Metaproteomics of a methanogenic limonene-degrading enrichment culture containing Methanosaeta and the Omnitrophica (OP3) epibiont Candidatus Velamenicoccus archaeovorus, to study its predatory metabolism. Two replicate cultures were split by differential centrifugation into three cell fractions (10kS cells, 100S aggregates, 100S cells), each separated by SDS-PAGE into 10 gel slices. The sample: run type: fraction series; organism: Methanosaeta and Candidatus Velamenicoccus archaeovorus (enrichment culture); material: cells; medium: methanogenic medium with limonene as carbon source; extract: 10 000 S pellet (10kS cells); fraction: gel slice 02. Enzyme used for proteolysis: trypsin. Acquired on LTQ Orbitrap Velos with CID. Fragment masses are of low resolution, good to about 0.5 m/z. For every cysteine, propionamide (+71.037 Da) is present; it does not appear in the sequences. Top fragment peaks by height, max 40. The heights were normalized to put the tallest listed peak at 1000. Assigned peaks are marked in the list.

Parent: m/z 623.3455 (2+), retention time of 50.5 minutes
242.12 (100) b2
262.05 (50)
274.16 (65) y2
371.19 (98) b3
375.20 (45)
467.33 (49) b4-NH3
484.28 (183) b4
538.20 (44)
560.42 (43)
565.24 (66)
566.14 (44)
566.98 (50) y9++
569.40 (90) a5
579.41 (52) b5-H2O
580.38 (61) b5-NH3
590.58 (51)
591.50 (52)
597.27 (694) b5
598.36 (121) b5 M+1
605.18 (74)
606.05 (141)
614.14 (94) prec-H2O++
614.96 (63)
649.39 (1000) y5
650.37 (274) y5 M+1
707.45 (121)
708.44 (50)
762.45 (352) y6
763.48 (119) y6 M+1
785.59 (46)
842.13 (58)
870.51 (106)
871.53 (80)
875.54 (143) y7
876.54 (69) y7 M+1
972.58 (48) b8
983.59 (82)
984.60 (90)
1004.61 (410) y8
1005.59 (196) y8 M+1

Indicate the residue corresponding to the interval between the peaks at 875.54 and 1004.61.
Between the peaks lies a gap of 129.07, matching glutamate (E), for which the residue mass is 129.04.

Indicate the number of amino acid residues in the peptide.
Peptide length = 10 residues.

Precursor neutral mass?
A neutral mass of 1244.676 Da follows from (m/z − 1.00728) × 2.

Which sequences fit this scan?
LQELLPYDVR
How sure: 99%

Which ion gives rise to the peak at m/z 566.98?
The ion at m/z 566.98 is y9++, corresponding to the last 9 residues (QELLPYDVR), charge 2+.

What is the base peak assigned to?
m/z 649.39 is y5: the last 5 residues (PYDVR), charge 1+.

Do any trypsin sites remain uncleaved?
None were missed.